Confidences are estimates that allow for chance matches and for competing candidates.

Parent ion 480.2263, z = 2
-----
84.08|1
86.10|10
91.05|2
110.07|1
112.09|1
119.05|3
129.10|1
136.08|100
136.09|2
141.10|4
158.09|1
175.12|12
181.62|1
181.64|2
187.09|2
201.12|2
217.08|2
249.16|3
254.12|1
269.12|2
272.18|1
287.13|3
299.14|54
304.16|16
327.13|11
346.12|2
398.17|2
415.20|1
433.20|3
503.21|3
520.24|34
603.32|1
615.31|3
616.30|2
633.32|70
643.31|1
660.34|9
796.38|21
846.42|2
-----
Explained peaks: 175.12 y(1) +R | 304.16 y(2) +E | 433.20 y(3) +E | 520.24 y(4) +S | 633.32 y(5) +I | 796.38 y(6) +Y | 327.13 b(2) +YY | 158.09 y(1)-NH3 | 287.13 y(2)-NH3 | 503.21 y(4)-NH3 | 615.31 y(5)-H2O | 616.30 y(5)-NH3 | 299.14 a(2) | 201.12 int. IS | 217.08 int. SE | 346.12 int. SEE | 86.10 imm L/I | 112.09 imm R-NH3 | 136.08 imm Y
Peptide matches:
  YYISEER - 99%
Chemical formula: C43H62N10O15
Theoretical neutral mass: 958.4396 Da
Precursor error: -1.6 ppm
Bonds covered: 6 of 6
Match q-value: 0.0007
Measured neutral mass: 958.438 Da

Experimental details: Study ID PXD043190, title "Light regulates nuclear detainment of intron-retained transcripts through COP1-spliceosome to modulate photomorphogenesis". The sample derives from Arabidopsis thaliana. Sample conditions: genotype: DCS3 overexpression (HA tag); treatment: immunoprecipitation bait DCS3 (HA tag). Digestion enzyme: trypsin. The fragmentation method was HCD, and the measurements were made on Orbitrap Fusion.